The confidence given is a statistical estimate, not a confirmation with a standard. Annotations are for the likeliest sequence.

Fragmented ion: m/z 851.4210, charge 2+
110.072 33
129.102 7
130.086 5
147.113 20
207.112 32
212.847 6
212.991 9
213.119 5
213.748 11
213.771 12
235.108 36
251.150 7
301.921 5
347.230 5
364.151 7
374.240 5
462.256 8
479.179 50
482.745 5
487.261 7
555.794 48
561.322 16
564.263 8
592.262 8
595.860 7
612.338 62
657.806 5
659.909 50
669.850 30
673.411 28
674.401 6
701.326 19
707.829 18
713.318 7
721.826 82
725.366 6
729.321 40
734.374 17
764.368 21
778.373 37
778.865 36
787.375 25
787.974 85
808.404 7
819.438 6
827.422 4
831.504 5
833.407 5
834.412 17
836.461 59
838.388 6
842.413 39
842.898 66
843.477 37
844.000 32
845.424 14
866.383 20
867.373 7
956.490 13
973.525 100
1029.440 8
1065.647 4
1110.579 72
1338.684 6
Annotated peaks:
m/z 110.072: Imm-H
m/z 129.102: y1-18
m/z 130.086: y1-17
m/z 147.113: y1
m/z 207.112: a2
m/z 235.108: b2
m/z 251.150: IH internal
m/z 364.151: b3
m/z 479.179: b4
m/z 487.261: y7(2+)
m/z 555.794: y8(2+)
m/z 564.263: a5
m/z 592.262: b5
m/z 612.338: y9(2+)
m/z 657.806: b10(2+)
m/z 669.850: y10(2+)
m/z 701.326: a6
m/z 713.318: b11-17(2+)
m/z 721.826: b11(2+)
m/z 725.366: y11-18(2+)
m/z 729.321: b6
m/z 734.374: y11(2+)
m/z 778.373: b12(2+)
m/z 819.438: y6-17
m/z 836.461: y6
m/z 838.388: a7
m/z 842.413: precursor-18(2+)
m/z 842.898: precursor-17(2+)
m/z 866.383: b7
m/z 956.490: y7-17
m/z 973.525: y7
m/z 1029.440: b8
m/z 1110.579: y8
m/z 1338.684: y10
Best match: SFEDIHHYREQIK
Probability: 99%
Runners-up: none
PTMs: none | Formula: C76H112N22O23 | Precursor mass error: +0.2 ppm | Intensity explained: 66% | Cleavages seen: 10 of 12 | Protein: GTPase KRas (Kras, P32883) | Protein positions: 89-101 | Taxon: Mus musculus | Neutral mass: 1700.827 Da

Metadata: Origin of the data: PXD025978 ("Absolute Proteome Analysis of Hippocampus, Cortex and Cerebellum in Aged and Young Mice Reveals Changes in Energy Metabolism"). The origin of the sample is Mus musculus. Recorded for this sample: strain: C57BL/10J; extract: SDS lysate, MED FASP LysC and trypsin digest. Protease: trypsin. The peptide ions were fragmented by HCD; the mass spectrometer was Q Exactive HF.